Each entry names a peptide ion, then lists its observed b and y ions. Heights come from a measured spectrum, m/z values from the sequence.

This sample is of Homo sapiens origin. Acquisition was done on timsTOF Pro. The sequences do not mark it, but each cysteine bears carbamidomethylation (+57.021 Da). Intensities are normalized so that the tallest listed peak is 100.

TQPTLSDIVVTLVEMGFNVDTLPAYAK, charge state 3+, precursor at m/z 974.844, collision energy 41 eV
549.303 59 y5
878.462 30 y8
884.453 100 y16++
1091.573 72 y10
1295.663 43 y12
1555.746 75 y14
1627.861 17 b15

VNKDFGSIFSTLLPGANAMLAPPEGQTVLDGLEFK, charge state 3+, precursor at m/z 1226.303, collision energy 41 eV
423.224 30 y3
655.343 49 b12++
708.356 15 y6
765.396 100 y14++
800.914 46 y15++
821.440 37 y7
861.446 22 b8
881.462 22 b17++
982.501 36 b19++
1008.515 24 b9
1039.043 40 b20++
1074.562 43 b21++
1128.073 39 y22++
1264.646 53 b25++
1422.763 12 b13

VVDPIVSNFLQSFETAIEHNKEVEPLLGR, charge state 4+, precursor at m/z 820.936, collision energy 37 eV
411.224 34 b4
524.308 40 b5
555.361 41 y5
577.830 58 y10++
623.376 74 b6
684.404 52 y6
710.408 14 b7
710.881 56 y12++
767.423 28 y13++
783.472 50 y7
802.941 44 y14++
824.451 58 b8
917.987 34 y16++
971.520 51 b9
991.521 100 y17++
1035.037 80 y18++
1040.610 39 y9
1099.066 49 y19++
1155.608 50 y20++
1329.680 72 y23++